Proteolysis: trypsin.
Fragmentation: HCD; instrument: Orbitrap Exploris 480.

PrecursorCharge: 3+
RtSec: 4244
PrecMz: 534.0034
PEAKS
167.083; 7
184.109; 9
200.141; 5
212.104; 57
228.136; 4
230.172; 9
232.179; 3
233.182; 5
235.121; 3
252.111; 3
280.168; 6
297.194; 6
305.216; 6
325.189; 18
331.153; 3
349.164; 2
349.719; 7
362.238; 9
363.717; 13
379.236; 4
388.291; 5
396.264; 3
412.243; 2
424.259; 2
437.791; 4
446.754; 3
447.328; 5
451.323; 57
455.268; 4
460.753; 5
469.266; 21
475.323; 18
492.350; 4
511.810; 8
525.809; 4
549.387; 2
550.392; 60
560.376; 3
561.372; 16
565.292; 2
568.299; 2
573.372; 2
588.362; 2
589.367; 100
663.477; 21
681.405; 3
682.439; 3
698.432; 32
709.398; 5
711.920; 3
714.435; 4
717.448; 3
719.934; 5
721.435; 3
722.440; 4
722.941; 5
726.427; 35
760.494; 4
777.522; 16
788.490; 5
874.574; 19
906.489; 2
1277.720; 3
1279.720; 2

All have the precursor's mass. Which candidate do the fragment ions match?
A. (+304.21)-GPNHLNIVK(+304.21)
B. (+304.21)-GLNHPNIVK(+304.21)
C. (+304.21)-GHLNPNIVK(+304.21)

Answer: B
b and y ions matched: 8 for A, 14 for B and 12 for C.

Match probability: 99%
Peak annotations: 589.367 b3 | 550.392 y2 | 212.104 int PN | 451.323 y1 | 726.427 b4 | 698.432 a4 | 469.266 b6^2 | 663.477 y3 | 874.574 y5 | 475.323 b2 | 325.189 int PNI | 561.372 a3 | 777.522 y4 | 363.717 b4^2 | 362.238 b1 | 184.109 int PN-CO | 305.216 tag ion | 709.398 b4-NH3 | 200.141 int LN-CO | 460.753 b6-NH3^2 | 447.328 a2 | 437.791 y5^2 | 525.809 b7^2 | 760.494 y4-NH3 | 228.136 int LN | 235.121 int HP | 252.111 int NH | 349.164 int NHP | 424.259 int PNIV | 412.243 b5^2